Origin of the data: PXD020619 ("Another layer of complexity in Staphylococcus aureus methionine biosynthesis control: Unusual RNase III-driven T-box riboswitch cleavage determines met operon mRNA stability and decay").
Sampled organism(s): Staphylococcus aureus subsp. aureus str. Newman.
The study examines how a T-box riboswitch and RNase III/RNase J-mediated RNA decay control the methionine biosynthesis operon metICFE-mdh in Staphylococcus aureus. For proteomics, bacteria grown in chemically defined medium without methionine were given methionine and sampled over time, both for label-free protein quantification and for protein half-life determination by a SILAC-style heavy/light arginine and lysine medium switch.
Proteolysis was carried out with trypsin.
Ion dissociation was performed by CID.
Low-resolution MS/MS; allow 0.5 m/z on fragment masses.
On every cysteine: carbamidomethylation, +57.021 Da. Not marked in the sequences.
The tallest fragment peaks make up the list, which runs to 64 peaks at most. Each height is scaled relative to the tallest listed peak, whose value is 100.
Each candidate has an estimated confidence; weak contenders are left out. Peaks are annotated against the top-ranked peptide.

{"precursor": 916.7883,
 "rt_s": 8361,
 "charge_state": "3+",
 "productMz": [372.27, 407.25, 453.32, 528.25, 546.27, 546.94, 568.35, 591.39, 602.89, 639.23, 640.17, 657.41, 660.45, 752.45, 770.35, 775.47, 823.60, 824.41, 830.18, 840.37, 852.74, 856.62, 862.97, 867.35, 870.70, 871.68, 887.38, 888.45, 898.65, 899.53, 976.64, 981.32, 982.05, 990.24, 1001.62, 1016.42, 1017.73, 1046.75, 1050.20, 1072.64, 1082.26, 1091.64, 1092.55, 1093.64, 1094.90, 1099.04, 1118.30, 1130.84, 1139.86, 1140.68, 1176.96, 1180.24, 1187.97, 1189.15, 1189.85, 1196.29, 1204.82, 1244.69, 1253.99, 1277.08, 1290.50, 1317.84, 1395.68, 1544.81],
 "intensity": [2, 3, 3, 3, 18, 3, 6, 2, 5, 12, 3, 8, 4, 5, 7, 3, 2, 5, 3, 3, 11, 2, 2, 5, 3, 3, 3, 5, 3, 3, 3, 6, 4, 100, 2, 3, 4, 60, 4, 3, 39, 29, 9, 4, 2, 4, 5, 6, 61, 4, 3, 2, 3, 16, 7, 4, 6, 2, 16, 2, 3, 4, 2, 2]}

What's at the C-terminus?
It is arginine (R).

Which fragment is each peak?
[(1091.64, "y9"), (1204.82, "y10 +I"), (1317.84, "y11 +I"), (852.74, "y15++"), (990.24, "y17++ +CD"), (1046.75, "y18++ +I"), (1082.26, "y19++ +A"), (1139.86, "y20++ +D"), (1189.15, "y21++ +V"), (1253.99, "y22++ +E"), (372.27, "b3 +EIE"), (657.41, "b6 +VDA"), (770.35, "b7 +I"), (1544.81, "b14"), (976.64, "y8-H2O"), (453.32, "b4-H2O"), (568.35, "b5-H2O"), (639.23, "b6-H2O"), (752.45, "b7-H2O"), (546.27, "y9++ or y4-H2O"), (640.17, "b6-H2O 13C"), (1092.55, "y9 13C")]

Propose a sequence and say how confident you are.
EIEVDAICDGETVIIPGIMEHIER[Label:13C(6)15N(4)]
Match confidence: 99%
Other contenders: n/a

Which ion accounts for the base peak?
Peak at m/z 990.24, assigned y17++: the last 17 residues (CDGETVIIPGIMEHIER), charge 2+.

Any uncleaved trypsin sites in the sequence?
No missed cleavages.